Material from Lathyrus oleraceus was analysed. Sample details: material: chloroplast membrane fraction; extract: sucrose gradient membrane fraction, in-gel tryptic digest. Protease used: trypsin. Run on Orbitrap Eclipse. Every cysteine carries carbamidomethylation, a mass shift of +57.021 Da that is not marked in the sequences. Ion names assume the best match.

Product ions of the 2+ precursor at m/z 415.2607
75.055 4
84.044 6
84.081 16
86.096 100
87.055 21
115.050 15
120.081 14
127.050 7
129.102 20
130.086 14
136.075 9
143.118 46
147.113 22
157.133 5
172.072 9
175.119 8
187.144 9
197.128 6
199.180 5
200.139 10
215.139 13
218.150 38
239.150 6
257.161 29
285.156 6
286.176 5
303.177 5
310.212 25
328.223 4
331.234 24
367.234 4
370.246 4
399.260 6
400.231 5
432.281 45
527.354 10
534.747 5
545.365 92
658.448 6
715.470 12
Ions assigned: 147.113 [y1 +K], 218.150 [y2 +A], 331.234 [y3 +L], 432.281 [y4 +T], 545.365 [y5 +L], 658.448 [y6 +I], 715.470 [y7 +G], 115.050 [b2 +GG], 172.072 [b3 +G], 285.156 [b4 +I], 129.102 [y1-H2O], 130.086 [y1-NH3], 200.139 [y2-H2O], 527.354 [y5-H2O], 87.055 [a2], 257.161 [a4], 187.144 [LT-CO internal], 197.128 [LT-H2O internal], 215.139 [LT internal], 286.176 [TLA internal], 310.212 [ILT-H2O internal], 328.223 [ILT internal], 399.260 [LTLA internal], 84.081 [imm(K-NH3)], 86.096 [imm(L/I)]
Peptide candidates:
1. GGGILTLAK, 99%
Monoisotopic mass: 828.5069 Da
Intensity explained: 81%
Bonds covered: 7 of 8
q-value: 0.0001
Protein: Uncharacterized protein (KIW84_070013, A0A9D4VEK6)
Stretches of unproven order: none